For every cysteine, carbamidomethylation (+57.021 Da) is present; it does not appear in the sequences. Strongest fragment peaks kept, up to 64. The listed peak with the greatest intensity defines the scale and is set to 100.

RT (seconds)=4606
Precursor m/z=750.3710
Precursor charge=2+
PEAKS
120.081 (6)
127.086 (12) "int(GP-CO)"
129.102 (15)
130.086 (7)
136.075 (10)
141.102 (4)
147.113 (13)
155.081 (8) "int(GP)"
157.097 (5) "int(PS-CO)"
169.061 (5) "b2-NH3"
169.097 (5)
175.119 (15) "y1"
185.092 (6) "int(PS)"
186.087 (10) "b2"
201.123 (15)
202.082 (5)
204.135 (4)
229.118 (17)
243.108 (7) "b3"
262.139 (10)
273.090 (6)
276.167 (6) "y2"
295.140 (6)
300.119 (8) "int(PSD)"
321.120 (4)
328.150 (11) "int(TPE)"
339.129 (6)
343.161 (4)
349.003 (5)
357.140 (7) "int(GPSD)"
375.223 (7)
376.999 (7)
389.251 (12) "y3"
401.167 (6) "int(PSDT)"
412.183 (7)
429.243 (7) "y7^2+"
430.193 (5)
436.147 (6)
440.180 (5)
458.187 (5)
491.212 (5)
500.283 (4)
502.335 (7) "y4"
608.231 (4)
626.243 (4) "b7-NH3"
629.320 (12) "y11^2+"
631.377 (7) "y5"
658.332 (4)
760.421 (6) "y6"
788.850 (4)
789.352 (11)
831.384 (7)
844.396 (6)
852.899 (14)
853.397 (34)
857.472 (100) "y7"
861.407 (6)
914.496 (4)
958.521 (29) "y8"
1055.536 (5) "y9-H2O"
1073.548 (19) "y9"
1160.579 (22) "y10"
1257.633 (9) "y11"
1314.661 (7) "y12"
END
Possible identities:
1. ANGPSDTPEEILTR [firm, 99%]
Modified residues: none
Monoisotopic mass: 1498.7264 Da
Precursor mass error: +0.7 ppm
Matched intensity: 55%
Protein match: Ribosomal protein S6 kinase alpha-1 (RPS6KA1, Q15418)
Species: Homo sapiens
Measured neutral mass: 1498.727 Da
Order not shown by the fragments: A1-N2

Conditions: Material from Homo sapiens was analysed. Sample details: strain: MOLM-14; material: cells; genotype: NRAS G12C; extract: multiplexed kinase inhibitor bead enrichment. Proteins were cut into peptides with trypsin. The fragmentation method was HCD, and the measurements were made on Q Exactive HF.